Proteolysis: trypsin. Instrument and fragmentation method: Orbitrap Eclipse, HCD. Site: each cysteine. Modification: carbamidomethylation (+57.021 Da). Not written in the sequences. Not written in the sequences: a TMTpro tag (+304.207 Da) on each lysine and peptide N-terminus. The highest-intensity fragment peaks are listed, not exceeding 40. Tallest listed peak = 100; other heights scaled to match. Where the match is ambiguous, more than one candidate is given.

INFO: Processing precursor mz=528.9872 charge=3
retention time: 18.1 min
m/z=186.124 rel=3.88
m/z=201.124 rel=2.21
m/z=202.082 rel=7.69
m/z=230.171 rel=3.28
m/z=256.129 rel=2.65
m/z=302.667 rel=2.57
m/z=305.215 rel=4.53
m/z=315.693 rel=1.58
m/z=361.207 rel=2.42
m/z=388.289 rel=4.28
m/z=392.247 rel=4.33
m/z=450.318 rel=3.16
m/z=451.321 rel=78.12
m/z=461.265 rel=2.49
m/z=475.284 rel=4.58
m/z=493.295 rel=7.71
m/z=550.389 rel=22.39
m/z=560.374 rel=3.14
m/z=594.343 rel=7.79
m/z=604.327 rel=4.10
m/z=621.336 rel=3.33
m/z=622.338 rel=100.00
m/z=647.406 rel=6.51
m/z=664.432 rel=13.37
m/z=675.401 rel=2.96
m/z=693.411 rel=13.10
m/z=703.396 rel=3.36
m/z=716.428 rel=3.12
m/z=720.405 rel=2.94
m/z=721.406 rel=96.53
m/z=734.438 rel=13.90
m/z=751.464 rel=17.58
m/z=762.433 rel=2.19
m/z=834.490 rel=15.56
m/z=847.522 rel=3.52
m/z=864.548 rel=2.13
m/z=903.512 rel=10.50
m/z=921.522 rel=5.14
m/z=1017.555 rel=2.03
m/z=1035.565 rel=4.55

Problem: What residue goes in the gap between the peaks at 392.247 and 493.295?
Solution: The gap amounts to 101.048; the matching residue is threonine (T) at residue mass 101.048.

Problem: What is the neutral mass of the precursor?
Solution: Multiplying (m/z − 1.00728) by 3 gives a neutral mass of 1583.940 Da.

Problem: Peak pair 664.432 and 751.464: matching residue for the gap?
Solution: A difference of 87.032 is observed; it matches serine (S), residue mass 87.032.

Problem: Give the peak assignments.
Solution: b3 at 622.338; b4 at 721.406; y1 at 451.321; y2 at 550.389; y4 at 751.464; b5 at 834.490; y4-NH3 at 734.438; y3 at 664.432; a4 at 693.411; b6-H2O at 903.512; a3 at 594.343; b2 at 493.295; int. SN at 202.082; y3-NH3 at 647.406; b6 at 921.522; b2-H2O at 475.284; b7 at 1035.565; whole tag at 305.215; b1 at 392.247; b3-H2O at 604.327; y5-NH3 at 847.522; b4-H2O at 703.396; int. LS at 201.124; y5 at 864.548; b7-H2O at 1017.555

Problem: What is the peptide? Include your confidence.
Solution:
#1 STEVLSNVK, probability 0.99

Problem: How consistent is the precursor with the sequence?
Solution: m/z calculated: 528.9866. Resulting error: +1.1 ppm.

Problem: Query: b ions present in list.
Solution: b1, b2, b3, b4, b5, b6 and b7.